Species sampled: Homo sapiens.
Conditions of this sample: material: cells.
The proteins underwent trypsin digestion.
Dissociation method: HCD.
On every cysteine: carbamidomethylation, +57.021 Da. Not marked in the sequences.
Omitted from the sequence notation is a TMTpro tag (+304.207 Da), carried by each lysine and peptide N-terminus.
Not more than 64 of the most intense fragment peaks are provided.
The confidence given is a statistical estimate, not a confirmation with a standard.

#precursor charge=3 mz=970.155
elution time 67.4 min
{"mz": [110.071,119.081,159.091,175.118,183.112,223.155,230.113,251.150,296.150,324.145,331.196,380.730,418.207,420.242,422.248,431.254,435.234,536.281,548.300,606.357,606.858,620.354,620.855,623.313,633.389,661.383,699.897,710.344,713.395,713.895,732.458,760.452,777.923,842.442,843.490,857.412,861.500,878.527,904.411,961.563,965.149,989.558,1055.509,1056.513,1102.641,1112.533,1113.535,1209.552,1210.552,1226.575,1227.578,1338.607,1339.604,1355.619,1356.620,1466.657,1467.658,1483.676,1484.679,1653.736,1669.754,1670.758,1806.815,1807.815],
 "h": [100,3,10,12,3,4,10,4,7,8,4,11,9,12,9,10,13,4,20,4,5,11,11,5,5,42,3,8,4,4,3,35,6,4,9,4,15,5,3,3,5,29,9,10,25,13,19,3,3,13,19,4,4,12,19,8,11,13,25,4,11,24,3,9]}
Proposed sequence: DQLVTQLHWQENGPTFSSTPYR
How sure: confident
Other possibilities: none found
Matched intensity: 75%; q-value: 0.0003; Neutral mass: 2907.443 Da; Residues whose order the peaks leave open: P14-T15, P20-Y21
Ions assigned: 175.118: y1; 435.234: y3; 536.281: y4; 623.313: y5; 710.344: y6; 857.412: y7; 1055.509: y9; 1112.533: y10; 1226.575: y11; 1355.619: y12; 1483.676: y13; 1669.754: y14; 1806.815: y15; 420.242: b1; 548.300: b2; 661.383: b3; 760.452: b4; 861.500: b5; 989.558: b6; 1102.641: b7; 620.354: b8(2+); 713.395: b9(2+); 418.207: y3-NH3; 1209.552: y11-NH3; 1466.657: y13-NH3; 843.490: b5-H2O; 633.389: a3; 732.458: a4; 961.563: a6; 223.155: LH-CO internal; 230.113: TQ internal; 251.150: LH internal; 296.150: HW-CO internal; 324.145: HW internal; 110.071: imm(H); 159.091: imm(W); 620.855: b8(2+) isotope; 713.895: b9(2+) isotope; 1056.513: y9 isotope; 1210.552: y11-NH3 isotope; 1356.620: y12 isotope; 1467.658: y13-NH3 isotope